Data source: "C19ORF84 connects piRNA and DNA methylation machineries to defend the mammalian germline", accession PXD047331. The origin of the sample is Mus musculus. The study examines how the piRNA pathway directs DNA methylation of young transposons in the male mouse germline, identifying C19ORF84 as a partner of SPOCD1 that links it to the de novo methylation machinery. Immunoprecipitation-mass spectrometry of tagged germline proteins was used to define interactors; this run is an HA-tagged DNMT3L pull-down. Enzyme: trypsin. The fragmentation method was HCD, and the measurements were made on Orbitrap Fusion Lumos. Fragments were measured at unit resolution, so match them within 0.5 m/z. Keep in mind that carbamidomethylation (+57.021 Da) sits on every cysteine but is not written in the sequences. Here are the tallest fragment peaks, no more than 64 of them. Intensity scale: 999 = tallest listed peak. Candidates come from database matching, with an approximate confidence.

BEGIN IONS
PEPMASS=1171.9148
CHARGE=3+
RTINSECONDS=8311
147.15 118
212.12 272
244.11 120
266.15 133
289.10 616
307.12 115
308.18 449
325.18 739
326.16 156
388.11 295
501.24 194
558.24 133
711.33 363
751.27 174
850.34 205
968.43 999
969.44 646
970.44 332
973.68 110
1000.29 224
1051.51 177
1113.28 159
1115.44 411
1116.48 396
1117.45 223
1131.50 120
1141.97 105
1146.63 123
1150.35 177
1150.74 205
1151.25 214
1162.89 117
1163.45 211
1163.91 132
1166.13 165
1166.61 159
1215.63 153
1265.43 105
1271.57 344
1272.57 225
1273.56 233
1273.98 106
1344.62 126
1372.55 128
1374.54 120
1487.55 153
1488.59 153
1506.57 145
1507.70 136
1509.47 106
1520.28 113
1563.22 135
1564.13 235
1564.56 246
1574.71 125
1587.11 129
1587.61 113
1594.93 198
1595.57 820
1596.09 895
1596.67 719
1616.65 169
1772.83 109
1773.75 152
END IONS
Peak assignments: y3 289.10 | y4 388.11 | y5 501.24 | y7 711.33 | y9 968.43 | y10 1115.44 | y10^2 558.24 | y12 1271.57 | y13 1372.55 | y14 1487.55 | y15 1616.65 | y17 1772.83 | y30^2 1595.57 | b2 212.12 | b3 325.18 | b7 751.27 | b8 850.34 | b22^2 1150.74 | b24^2 1273.56 | b29^2 1564.13 | b3-H2O 307.12 | b11-NH3 1131.50 | y6^2 or b3-NH3 308.18 | b22-NH3^2 or b22-H2O^2 1141.97 | parent-H2O^3 1166.13 | y9 iso1 969.44 | y12 iso1 1272.57 | y14 iso1 1488.59
Sequence: NPLPEAEVGKLEESTFGVEDTGVM[Oxidation]PCPLLVGGR [very strong]
Molecular formula: C152H245N39O52S2
Precursor mass error: +1.7 ppm
Share of listed intensity explained: 55%
Protein match: Splicing factor, suppressor of white-apricot homolog (Sfswap, Q3USH5)
Protein's organism: Mus musculus
Neutral mass: 3512.723 Da
Order taken from the database: N1-P2, P4-E7, G9-F16, G17-V18, P25-C26, P27-L28, G31-R33